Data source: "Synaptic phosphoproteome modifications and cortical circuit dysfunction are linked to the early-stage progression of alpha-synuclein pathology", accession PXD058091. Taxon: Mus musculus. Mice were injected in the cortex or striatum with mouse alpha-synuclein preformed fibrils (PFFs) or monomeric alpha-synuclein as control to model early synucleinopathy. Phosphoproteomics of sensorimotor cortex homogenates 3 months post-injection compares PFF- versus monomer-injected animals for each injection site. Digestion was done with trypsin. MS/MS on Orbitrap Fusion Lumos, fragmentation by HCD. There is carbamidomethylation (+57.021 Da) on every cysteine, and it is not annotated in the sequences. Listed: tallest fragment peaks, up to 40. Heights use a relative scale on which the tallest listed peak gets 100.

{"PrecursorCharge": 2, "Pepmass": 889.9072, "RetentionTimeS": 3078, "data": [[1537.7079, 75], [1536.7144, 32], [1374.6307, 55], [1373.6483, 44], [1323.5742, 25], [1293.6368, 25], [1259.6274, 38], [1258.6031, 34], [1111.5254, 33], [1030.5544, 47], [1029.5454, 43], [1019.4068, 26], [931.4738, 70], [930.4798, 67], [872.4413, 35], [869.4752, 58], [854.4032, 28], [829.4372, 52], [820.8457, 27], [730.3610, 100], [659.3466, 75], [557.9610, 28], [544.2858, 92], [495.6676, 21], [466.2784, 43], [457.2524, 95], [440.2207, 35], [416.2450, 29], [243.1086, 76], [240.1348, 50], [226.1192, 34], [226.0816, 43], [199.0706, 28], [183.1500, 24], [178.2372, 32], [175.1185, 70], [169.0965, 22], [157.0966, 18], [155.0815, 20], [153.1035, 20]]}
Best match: NQYDNDVTVWSPQGR (high)
Molecular formula: C76H111N23O27; Monoisotopic mass: 1777.8020 Da; Mass error: -1.2 ppm; Backbone bonds with an ion: 10 of 14; Order taken from the database: N1-Q2, N5-D6, P12-G14
Peaks accounted for:
| m/z | ion |
|---|---|
| 175.1185 | y1 |
| 226.0816 | b2-NH3 |
| 226.1192 | internal PQ |
| 243.1086 | b2 |
| 440.2207 | y4-NH3 |
| 457.2524 | y4 |
| 544.2858 | y5 |
| 730.3610 | y6 |
| 829.4372 | y7 |
| 930.4798 | y8 |
| 1029.5454 | y9 |
| 1030.5544 | y9 isotope |
| 1258.6031 | y11 |
| 1373.6483 | y12 |
| 1536.7144 | y13 |